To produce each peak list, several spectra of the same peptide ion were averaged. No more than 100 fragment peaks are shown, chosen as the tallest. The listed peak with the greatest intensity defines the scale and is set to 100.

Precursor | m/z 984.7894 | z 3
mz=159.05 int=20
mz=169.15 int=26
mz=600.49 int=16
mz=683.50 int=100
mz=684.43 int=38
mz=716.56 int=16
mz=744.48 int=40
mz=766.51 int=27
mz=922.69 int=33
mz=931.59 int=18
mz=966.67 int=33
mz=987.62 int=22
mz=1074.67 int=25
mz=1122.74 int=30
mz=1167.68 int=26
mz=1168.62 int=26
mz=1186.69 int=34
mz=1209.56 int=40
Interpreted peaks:
683.50	y6+
1186.69	y11+
1209.56	b10+
931.59	b17-H2O++ or b8-H2O+
684.43	y6+ iso1
Matches:
- MDDHYISSMEVSGSNLLSGVM[Oxidation]PSINPR	60%
- something unlisted	40%

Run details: Derived from Zea mays. Frag. method: HCD. Low-resolution MS/MS; allow 0.5 m/z on fragment masses.